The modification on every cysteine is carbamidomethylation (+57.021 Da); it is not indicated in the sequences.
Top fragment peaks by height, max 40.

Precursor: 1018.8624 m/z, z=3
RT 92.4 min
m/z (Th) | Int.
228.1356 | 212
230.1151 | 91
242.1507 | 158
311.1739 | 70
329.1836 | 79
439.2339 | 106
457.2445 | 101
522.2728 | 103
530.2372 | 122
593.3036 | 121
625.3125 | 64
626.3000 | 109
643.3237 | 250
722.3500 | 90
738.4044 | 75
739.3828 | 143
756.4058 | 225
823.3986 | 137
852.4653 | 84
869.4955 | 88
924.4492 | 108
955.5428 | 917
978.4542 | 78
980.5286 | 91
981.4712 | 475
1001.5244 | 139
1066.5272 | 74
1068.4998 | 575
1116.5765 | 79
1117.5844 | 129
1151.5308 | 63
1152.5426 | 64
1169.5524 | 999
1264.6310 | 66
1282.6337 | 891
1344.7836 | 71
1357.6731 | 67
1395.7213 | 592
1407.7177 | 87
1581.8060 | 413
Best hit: LQVEH[Oxidation]TVTEEITDVDLVHAQIHVAEGR
Estimated probability: 0.35
Other contenders: none close
Measured neutral mass: 3053.565 Da
Peak labels:
242.15	b2
980.53	y9
1001.52	y18++
1116.58	y20++
1117.58	y10
1357.67	y24++

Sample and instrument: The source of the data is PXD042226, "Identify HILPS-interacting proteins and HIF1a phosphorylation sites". Species: Homo sapiens. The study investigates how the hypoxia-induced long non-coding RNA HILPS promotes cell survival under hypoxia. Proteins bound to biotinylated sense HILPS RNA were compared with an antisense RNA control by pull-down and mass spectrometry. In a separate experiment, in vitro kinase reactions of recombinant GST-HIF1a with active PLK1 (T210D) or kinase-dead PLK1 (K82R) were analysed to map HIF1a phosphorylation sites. Sample conditions: material: RNA pull-down eluate; treatment: bait: biotinylated antisense HILPS RNA (control). The peptides result from digestion with trypsin. Spectra were acquired by HCD fragmentation; the instrument was Q Exactive.